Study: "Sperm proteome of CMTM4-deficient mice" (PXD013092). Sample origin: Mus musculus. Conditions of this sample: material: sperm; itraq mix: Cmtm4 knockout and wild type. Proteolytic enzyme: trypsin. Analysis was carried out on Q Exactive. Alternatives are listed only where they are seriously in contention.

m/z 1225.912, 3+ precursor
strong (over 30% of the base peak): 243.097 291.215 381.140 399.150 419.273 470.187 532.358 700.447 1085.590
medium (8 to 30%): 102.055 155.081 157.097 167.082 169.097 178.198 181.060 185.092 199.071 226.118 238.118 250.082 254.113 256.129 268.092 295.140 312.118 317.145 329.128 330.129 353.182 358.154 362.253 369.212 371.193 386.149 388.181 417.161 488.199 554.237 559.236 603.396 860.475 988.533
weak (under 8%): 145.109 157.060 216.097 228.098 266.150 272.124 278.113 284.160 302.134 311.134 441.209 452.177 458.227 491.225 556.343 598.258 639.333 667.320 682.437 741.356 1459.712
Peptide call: (+42.01)-AESSAATQSPSVSSSSSGAEPSALGGGGGSPGAC(+57.02)PALGAK(+144.10)
Estimated confidence: strong
Other contenders: none
PTMs: acetylation on the N-terminus, carbamidomethylation on C34 and an iTRAQ 4-plex tag on K40 | Elemental formula: C146[13C]3H243N44[15N]O61S | Monoisotopic mass: 3674.7088 Da | Intensity explained: 77% | Bond coverage: 14 of 39 | Residues whose order the peaks leave open: A1-E2, T7-S30, G32-A33
What each peak is: imm(E) (102.055) | tag ion (145.109) | PG internal (155.081) | SP-CO internal (157.097) | SP-H2O internal (167.082) | PA internal (169.097) | SP internal (185.092) | QS internal (216.097) | PGA internal (226.118) | PSA-H2O internal (238.118) | b(2)+ (243.097) | SPS-H2O internal (254.113) | PSA internal (256.129) | PSV-H2O internal (266.150) | SPS internal (272.124) | PSV internal (284.160) | y(1)+ (291.215) | a(3)+ (302.134) | b(3)-H2O+ (312.118) | TQS internal (317.145) | AC(+57.02)P internal (329.128) | b(3)+ (330.129) | y(2)+ (362.253) | PSAL internal (369.212) | SPSV internal (371.193) | PGAC(+57.02) internal (386.149) | ATQS internal (388.181) | b(4)-H2O+ (399.150) | b(4)+ (417.161) | y(3)+ (419.273) | PSVSS internal (458.227) | b(5)-H2O+ (470.187) | b(5)+ (488.199) | y(4)+ (532.358) | PGAC(+57.02)PA internal (554.237) | b(6)+ (559.236) | y(5)+ (603.396) | y(6)+ (700.447) | y(7)+ (860.475) | y(9)+ (988.533) | y(10)+ (1085.590)